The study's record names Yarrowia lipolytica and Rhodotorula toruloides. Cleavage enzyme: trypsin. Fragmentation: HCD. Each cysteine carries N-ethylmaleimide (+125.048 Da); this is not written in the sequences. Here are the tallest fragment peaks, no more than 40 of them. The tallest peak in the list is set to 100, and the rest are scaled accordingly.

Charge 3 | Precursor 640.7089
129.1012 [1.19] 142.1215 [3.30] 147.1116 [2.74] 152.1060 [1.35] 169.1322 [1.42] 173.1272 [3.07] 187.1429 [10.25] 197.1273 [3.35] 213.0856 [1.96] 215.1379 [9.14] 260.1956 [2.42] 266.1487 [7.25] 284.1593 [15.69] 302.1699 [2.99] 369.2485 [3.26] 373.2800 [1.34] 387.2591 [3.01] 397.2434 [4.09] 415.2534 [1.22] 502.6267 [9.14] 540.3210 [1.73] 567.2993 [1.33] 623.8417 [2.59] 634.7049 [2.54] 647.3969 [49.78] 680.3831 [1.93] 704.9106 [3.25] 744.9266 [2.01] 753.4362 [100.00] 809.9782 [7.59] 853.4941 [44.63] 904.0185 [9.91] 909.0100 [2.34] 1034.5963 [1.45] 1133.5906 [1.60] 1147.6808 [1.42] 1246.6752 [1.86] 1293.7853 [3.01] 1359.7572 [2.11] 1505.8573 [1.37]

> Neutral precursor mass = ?
The calculation (m/z − 1.00728) × 3 returns 1919.105 Da.

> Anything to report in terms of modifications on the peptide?
None.

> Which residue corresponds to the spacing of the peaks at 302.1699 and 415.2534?
A difference of 113.0835 is observed; it matches leucine or isoleucine (L/I), residue mass 113.0841.

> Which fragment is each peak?
147.11 is y1 | 260.20 is y2 | 373.28 is y3 | 187.14 is y3 2+ | 1293.79 is y11 | 647.40 is y11 2+ | 704.91 is y12 2+ | 1505.86 is y13 | 753.44 is y13 2+ | 809.98 is y14 2+ | 540.32 is y14 3+ | 853.49 is y15 2+ | 904.02 is y16 2+ | 215.14 is b2 | 302.17 is b3 | 415.25 is b4 | 129.10 is y1-H2O | 744.93 is y13-NH3 2+ | 197.13 is b2-H2O | 284.16 is b3-H2O | 397.24 is b4-H2O | 387.26 is a4 | 634.70 is precursor-H2O 3+ | 213.09 is int. PD

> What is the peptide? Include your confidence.
- LTSLPDPNTIRPLEILK, 99%